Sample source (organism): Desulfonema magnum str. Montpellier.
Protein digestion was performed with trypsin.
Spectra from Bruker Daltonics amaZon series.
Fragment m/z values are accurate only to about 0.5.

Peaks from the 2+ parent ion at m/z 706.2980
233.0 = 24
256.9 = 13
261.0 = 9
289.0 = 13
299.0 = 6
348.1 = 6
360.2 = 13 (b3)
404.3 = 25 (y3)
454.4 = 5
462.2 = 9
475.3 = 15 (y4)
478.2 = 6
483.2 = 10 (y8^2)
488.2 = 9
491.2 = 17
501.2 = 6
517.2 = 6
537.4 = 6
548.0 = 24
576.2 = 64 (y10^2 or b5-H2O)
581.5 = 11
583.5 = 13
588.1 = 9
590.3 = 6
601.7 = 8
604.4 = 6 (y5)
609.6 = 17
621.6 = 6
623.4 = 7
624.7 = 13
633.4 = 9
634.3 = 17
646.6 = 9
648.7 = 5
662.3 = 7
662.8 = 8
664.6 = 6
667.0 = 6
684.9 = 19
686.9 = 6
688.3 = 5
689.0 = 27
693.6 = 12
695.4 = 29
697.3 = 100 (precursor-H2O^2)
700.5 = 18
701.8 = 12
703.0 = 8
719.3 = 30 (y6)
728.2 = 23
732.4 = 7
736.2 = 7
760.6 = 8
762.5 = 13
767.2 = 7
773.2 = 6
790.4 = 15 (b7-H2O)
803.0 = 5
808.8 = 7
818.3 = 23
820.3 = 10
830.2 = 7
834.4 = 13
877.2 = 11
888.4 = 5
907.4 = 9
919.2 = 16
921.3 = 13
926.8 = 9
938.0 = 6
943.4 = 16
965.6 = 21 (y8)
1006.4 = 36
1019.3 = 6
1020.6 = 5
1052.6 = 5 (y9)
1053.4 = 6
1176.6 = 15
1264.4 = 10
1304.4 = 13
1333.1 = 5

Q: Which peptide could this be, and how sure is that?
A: MEVSFVDEADNR, probability 99%

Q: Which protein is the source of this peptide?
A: Bifunctional purine biosynthesis protein dimain-containing protein (dnm_008580, A0A975GKT1), residues 21 to 32.

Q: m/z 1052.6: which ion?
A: Peak m/z 1052.6 -> y9: the last 9 residues (SFVDEADNR), charge 1+.